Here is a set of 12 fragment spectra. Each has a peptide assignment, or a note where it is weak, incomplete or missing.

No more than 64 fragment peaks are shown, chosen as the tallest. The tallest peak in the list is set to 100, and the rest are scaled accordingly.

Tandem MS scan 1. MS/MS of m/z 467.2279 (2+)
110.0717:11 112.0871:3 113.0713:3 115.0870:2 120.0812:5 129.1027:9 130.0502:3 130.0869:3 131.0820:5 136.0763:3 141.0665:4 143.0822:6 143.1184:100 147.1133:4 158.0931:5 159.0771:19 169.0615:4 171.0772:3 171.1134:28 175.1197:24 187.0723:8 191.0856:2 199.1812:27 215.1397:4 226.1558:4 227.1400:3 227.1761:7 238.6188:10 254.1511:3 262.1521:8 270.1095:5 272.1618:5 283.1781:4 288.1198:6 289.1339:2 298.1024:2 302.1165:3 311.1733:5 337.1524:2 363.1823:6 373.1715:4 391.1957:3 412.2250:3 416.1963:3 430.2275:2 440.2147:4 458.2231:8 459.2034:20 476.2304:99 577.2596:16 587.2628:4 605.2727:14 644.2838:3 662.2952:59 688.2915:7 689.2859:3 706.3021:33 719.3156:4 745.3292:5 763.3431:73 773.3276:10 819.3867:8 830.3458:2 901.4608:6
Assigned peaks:
175.1197	y1 +R
476.2304	y4 +PGM[Oxidation]
238.6188	y4++
605.2727	y5 +E
662.2952	y6 +G
763.3431	y7 +T
171.1134	b2 +GL
272.1618	b3 +T
458.2231	b5 +GE
158.0931	y1-NH3
459.2034	y4-NH3
587.2628	y5-H2O
644.2838	y6-H2O
745.3292	y7-H2O
373.1715	y7-H2O++
254.1511	b3-H2O
311.1733	b4-H2O
440.2147	b5-H2O
143.1184	a2
131.0820	int(TG-CO)
141.0665	int(TG-H2O)
159.0771	int(TG)
169.0615	int(GE-H2O)
187.0723	int(GE)
215.1397	int(LT)
270.1095	int(TGE-H2O)
288.1198	int(TGE)
302.1165	int(PGM[Oxidation])
112.0871	immonium R-NH3
Peptide call: GLTGEPGM[Oxidation]R [leaning, 70%]; else GLTGEP[Oxidation]GMR [doubtful, 30%]

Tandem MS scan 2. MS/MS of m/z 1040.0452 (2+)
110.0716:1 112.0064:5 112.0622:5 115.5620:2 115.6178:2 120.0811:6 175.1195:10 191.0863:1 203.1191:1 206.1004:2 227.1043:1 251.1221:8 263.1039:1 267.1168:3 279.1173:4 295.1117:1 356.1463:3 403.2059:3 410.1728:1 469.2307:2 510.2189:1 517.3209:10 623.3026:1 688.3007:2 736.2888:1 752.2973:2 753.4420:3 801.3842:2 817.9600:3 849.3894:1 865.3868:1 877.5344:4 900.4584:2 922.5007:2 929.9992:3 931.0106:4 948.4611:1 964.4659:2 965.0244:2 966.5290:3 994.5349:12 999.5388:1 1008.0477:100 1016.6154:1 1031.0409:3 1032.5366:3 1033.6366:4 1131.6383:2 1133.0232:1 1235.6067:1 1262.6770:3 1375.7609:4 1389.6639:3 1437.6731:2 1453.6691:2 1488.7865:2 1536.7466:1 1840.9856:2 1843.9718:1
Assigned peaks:
175.1195	y1 +R
877.5344	y7
1033.6366	y8 +R
517.3209	y8++
753.4420	y12++
817.9600	y13++ +E
931.0106	y15++ +PE
966.5290	y16++ +A
1016.6154	y8-NH3
1131.6383	y9-NH3
1262.6770	y10-NH3
1375.7609	y11-NH3
1843.9718	y15-NH3
922.5007	y15-NH3++
510.2189	b5-CH4SO
623.3026	b6-CH4SO
1840.9856	b16-CH4SO
191.0863	a2
1008.0477	precursor-CH4SO++
1031.0409	precursor-H2O++
356.1463	int(PEE)
469.2307	int(PEEI)
120.0811	immonium F
Peptide call: M[Oxidation]APEEIIMDRPFLFVVR [fairly confident, 90%]

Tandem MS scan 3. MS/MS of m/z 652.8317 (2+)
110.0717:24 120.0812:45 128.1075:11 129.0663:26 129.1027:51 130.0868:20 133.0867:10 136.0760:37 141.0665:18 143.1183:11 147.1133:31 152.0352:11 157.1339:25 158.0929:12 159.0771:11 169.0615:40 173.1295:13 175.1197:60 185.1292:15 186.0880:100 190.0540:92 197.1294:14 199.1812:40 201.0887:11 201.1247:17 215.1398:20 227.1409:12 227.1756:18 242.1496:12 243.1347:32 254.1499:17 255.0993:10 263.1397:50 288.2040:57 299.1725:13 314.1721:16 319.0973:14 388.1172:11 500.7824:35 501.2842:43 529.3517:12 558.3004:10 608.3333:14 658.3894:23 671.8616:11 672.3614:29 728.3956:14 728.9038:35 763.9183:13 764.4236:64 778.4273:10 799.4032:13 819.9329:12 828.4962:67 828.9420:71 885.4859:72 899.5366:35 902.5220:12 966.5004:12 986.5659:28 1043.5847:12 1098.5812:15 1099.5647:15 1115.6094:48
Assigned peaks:
175.1197	y1 +R
288.2040	y2 +L
529.3517	y4 +QL
658.3894	y5 +E
828.4962	y7 +GL
899.5366	y8 +A
986.5659	y9 +S
1115.6094	y10 +E
190.0540	b1 +[Acetyl]-M[Oxidation]
319.0973	b2 +E
158.0929	y1-NH3
1098.5812	y10-NH3
255.0993	b2-CH4SO
388.1172	b3-H2O
242.1496	int(AGL)
Peptide call: [Acetyl]-M[Oxidation]ESAGLEQLLR [confident, 99%]

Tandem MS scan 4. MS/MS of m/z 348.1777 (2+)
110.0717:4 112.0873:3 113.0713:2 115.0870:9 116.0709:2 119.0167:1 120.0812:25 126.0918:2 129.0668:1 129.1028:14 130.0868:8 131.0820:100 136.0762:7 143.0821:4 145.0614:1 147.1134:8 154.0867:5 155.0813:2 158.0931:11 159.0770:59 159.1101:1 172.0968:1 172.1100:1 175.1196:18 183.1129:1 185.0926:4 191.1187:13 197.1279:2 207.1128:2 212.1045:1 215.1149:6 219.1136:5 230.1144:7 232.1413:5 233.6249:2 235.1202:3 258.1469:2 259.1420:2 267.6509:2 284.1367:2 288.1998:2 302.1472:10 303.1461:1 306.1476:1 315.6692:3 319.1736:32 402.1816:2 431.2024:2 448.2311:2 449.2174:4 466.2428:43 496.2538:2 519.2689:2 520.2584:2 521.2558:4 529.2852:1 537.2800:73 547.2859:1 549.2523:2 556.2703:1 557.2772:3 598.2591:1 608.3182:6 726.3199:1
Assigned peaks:
175.1196	y1 +R
232.1413	y2 +G
319.1736	y3 +S
466.2428	y4 +F
233.6249	y4++
537.2800	y5 +A
608.3182	y6 +A
159.0770	b2 +SA
230.1144	b3 +A
158.0931	y1-NH3
215.1149	y2-NH3
302.1472	y3-NH3
448.2311	y4-H2O
449.2174	y4-NH3
519.2689	y5-H2O
520.2584	y5-NH3
212.1045	b3-H2O
131.0820	a2
115.0870	int(AA-CO)
143.0821	int(AA)
145.0614	int(SG)
191.1187	int(AF-CO)
219.1136	int(AF)
306.1476	int(AFS)
112.0873	immonium R-NH3
120.0812	immonium F
Peptide call: SAAFSGR [confident, 99%]

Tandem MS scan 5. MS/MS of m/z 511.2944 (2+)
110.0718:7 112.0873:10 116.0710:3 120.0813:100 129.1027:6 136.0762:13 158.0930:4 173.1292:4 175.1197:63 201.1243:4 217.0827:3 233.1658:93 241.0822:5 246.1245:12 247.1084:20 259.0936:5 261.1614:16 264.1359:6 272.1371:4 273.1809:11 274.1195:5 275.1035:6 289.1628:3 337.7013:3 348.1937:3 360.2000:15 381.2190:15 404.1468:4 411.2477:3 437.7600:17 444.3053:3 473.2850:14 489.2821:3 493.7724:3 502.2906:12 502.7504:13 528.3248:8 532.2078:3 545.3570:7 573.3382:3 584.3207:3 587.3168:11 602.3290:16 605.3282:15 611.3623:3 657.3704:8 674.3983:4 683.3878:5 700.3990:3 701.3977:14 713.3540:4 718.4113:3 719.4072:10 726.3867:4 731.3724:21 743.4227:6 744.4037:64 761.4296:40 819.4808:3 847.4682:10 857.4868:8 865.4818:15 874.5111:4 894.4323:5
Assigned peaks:
175.1197	y1 +R
444.3053	y3 +LR
545.3570	y4 +T
273.1809	y4++
674.3983	y5 +E
337.7013	y5++
761.4296	y6 +S
381.2190	y6++
874.5111	y7 +I
437.7600	y7++
261.1614	b2 +FI
348.1937	b3 +S
847.4682	b7
158.0930	y1-NH3
528.3248	y4-NH3
657.3704	y5-NH3
743.4227	y6-H2O
744.4037	y6-NH3
857.4868	y7-NH3
233.1658	a2
819.4808	a7
502.2906	precursor-H2O++
173.1292	int(IS-CO)
201.1243	int(IS)
217.0827	int(SE)
112.0873	immonium R-NH3
120.0813	immonium F
Peptide call: FISETLRR [confident, 99%]

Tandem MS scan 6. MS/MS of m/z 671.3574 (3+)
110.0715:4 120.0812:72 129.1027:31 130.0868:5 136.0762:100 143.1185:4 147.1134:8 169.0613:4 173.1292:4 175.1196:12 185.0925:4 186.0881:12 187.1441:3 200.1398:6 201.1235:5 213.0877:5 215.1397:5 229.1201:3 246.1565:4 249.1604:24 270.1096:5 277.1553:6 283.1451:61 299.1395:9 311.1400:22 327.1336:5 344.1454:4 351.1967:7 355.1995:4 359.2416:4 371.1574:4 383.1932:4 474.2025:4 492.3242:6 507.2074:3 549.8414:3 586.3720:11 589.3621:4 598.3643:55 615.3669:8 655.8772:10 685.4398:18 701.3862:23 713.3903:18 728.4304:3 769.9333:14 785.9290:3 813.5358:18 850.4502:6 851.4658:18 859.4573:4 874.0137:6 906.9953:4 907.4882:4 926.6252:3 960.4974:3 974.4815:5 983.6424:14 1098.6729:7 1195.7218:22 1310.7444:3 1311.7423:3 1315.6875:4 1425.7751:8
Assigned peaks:
175.1196	y1 +R
246.1565	y2 +A
359.2416	y3 +I
586.3720	y5 +NI
685.4398	y6 +V
813.5358	y7 +K
926.6252	y8 +L
983.6424	y9 +G
492.3242	y9++
1098.6729	y10 +D
549.8414	y10++
1195.7218	y11 +P
598.3643	y11++
1310.7444	y12 +D
655.8772	y12++
1425.7751	y13 +D
713.3903	y13++
769.9333	y14++ +I
851.4658	y15++ +Y
311.1400	b2 +FY
474.2025	b3 +Y
589.3621	y11-H2O++
283.1451	a2
185.0925	int(DP-CO)
201.1235	int(ID-CO)
213.0877	int(DP)
229.1201	int(ID)
249.1604	int(YI-CO)
270.1096	int(PDG)
277.1553	int(YI)
299.1395	int(YY-CO)
327.1336	int(YY)
344.1454	int(IDD)
383.1932	int(PDGL)
507.2074	int(YIDD)
120.0812	immonium F
136.0762	immonium Y
1311.7423	y12 M+1
Peptide call: FYYIDDPDGLKVNIIAR [confident, 99%]

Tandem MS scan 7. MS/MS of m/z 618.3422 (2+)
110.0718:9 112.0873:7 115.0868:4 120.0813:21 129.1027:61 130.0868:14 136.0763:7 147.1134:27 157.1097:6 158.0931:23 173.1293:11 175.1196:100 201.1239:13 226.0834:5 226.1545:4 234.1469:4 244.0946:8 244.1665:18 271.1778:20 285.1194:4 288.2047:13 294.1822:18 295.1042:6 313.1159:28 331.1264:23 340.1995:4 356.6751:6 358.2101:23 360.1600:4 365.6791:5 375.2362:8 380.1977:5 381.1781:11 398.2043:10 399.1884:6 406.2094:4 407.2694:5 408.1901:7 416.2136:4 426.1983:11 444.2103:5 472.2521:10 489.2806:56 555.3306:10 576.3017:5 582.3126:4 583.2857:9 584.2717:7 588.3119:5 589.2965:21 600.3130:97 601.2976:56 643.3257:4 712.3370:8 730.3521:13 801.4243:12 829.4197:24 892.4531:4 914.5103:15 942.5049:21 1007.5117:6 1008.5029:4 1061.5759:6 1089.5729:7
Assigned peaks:
147.1134	y1 +K
294.1822	y2 +F
407.2694	y3 +L
730.3521	b7
365.6791	b7++
829.4197	b8 +V
942.5049	b9 +L
1089.5729	b10 +F
129.1027	y1-H2O
130.0868	y1-NH3
1061.5759	y10-H2O
712.3370	b7-H2O
356.6751	b7-H2O++
406.2094	b8-H2O++
801.4243	a8
914.5103	a9
112.0873	immonium R-NH3
120.0813	immonium F
Peptide call: RASAEQSVLFK [confident, 99%]

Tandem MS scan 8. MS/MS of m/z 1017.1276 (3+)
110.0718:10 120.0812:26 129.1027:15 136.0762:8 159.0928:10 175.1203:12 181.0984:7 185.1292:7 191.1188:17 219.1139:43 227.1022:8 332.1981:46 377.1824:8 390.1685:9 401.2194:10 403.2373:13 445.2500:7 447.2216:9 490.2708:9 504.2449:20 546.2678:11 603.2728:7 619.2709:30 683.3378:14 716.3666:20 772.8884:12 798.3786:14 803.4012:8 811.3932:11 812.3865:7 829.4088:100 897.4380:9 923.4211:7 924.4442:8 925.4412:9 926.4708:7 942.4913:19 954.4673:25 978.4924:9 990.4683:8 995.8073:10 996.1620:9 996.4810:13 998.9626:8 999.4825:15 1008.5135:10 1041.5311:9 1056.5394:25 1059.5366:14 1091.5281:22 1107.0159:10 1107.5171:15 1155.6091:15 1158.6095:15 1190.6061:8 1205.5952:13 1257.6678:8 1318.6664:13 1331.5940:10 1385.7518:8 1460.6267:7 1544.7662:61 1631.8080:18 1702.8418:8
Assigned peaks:
175.1203	y1 +R
798.3786	y8
897.4380	y9 +V
954.4673	y10 +G
1091.5281	y11 +H
546.2678	y11++
1190.6061	y12 +V
925.4412	y20++
998.9626	y21++ +F
1107.0159	y23++ +SE
990.4683	y21-NH3++
181.0984	b2-CH4SO
110.0718	immonium H
120.0812	immonium F
159.0928	immonium W
1107.5171	y23++ M+1
Peptide call: M[Oxidation]PFGQLM[Oxidation]SEFGGSGTGGWVHGVSFSASGSR [fairly confident, 90%]

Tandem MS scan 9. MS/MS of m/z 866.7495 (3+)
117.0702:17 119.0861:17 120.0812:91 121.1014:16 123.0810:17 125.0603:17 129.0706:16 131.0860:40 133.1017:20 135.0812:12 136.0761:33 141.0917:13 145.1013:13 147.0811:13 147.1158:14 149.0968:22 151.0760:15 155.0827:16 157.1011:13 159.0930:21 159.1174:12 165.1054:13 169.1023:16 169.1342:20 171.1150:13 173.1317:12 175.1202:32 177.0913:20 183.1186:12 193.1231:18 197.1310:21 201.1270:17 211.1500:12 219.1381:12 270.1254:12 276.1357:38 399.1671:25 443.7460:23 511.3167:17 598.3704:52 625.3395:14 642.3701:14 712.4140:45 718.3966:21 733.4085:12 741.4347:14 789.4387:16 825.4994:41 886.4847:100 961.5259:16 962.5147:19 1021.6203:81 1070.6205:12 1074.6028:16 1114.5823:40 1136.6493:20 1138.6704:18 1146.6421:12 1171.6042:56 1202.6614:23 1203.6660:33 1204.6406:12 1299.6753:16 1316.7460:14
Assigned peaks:
175.1202	y1 +R
718.3966	y6
789.4387	y7 +A
886.4847	y8 +P
443.7460	y8++
1114.5823	y10 +PM
1171.6042	y11 +G
1299.6753	y12 +Q
276.1357	b2 +FQ
120.0812	immonium F
Peptide call: FQLQEVM[Oxidation]MEFQGPMPAGMLIER [tentative, 50%]; else FQLQEVMM[Oxidation]EFQGPMPAGMLIER [tentative, 40%]

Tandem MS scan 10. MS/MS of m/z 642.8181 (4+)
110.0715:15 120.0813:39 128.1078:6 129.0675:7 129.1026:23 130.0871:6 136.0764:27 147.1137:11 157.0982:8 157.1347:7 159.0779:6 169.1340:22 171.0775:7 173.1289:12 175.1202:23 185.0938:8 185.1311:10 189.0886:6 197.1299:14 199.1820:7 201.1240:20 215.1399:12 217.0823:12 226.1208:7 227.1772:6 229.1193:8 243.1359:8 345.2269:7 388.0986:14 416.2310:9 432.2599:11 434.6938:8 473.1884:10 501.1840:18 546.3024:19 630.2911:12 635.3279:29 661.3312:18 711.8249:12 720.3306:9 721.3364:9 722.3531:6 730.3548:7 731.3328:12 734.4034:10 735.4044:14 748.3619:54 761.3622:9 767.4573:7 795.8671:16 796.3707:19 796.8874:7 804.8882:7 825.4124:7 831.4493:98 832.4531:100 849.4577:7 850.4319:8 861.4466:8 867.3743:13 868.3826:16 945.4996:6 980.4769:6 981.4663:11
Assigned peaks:
175.1202	y1 +R
345.2269	y3 +GL
432.2599	y4 +S
546.3024	y5 +N
661.3312	y6 +D
748.3619	y7 +S
861.4466	y8 +I
185.0938	b2 +SP
630.2911	b11++
711.8249	b12++ +Y
761.3622	b13++ +V
730.3548	y7-H2O
731.3328	y7-NH3
795.8671	b14-H2O++
796.3707	b14-NH3++
157.0982	a2
110.0715	immonium H
136.0764	immonium Y
Peptide call: SPQTYM[Oxidation]DGLLHYVSVISDNSGLR [confident, 99%]

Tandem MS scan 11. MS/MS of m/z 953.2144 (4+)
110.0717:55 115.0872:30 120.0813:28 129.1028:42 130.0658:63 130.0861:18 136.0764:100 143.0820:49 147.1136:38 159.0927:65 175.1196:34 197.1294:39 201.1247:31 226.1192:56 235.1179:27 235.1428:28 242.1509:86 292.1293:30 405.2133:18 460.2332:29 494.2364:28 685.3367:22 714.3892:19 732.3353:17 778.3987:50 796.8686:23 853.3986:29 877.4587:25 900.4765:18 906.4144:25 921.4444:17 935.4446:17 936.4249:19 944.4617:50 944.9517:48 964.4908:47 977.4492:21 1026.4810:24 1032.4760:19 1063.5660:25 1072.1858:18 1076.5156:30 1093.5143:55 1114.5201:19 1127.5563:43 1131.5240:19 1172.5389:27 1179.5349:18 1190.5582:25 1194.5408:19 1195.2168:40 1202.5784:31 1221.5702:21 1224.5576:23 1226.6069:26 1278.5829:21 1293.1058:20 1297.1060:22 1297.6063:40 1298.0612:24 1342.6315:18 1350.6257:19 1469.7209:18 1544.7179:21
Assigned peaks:
147.1136	y1 +K
778.3987	y6
877.4587	y7 +V
964.4908	y8 +S
1127.5563	y9 +Y
1226.6069	y10 +V
1469.7209	y13 +SGV
1297.1060	y23++
143.0820	b2 +AA
242.1509	b3 +V
405.2133	b4 +Y
129.1028	y1-H2O
130.0861	y1-NH3
714.3892	y6-CH4SO
1032.4760	y18-H2O++
115.0872	a2
460.2332	int(PQPH)
110.0717	immonium H
136.0764	immonium Y
159.0927	immonium W
1297.6063	y23++ M+1
Peptide call: AAVYQPQPHPQPPPYGHC[Carbamidomethyl]VTDSGVVYSVGM[Oxidation]QWLK [fairly confident, 90%]

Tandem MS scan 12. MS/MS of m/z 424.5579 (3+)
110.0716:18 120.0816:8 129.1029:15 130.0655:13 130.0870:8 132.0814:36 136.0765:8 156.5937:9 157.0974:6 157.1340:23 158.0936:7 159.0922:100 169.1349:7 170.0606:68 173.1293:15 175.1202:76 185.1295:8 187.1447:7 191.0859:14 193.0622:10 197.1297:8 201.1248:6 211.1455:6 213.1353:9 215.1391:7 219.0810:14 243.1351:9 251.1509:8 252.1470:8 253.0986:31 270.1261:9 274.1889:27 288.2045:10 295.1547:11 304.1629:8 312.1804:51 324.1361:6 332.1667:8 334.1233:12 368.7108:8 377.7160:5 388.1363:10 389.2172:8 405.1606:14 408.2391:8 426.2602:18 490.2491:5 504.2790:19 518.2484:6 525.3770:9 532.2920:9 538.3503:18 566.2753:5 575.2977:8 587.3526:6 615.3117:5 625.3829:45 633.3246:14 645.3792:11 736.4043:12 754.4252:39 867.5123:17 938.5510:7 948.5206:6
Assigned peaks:
175.1202	y1 +R
312.1804	y2 +H
156.5937	y2++
213.1353	y3++ +L
538.3503	y4 +I
625.3829	y5 +S
754.4252	y6 +E
377.7160	y6++
867.5123	y7 +L
938.5510	y8 +A
334.1233	b2 +WM[Oxidation]
405.1606	b3 +A
518.2484	b4 +L
158.0936	y1-NH3
295.1547	y2-NH3
408.2391	y3-NH3
368.7108	y6-H2O++
270.1261	b2-CH4SO
490.2491	a4
157.1340	int(AL-CO)
173.1293	int(SI-CO)
185.1295	int(AL)
191.0859	int(M[Oxidation]A-CO)
201.1248	int(SI)
215.1391	int(LE-CO)
219.0810	int(M[Oxidation]A)
243.1351	int(LE)
251.1509	int(LH)
332.1667	int(M[Oxidation]AL)
110.0716	immonium H
159.0922	immonium W
Peptide call: WM[Oxidation]ALESILHR [confident, 99%]

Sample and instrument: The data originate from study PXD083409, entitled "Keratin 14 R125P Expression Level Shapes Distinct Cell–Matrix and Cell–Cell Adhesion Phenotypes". The sample was sourced from Homo sapiens. Sample details: material: integrin adhesion complexes from keratinocytes; time: 72 h culture; extract: DTBP-crosslinked integrin adhesion complex isolation, in-gel trypsin digestion. Protease: trypsin. Note that the instrument was Q Exactive HF.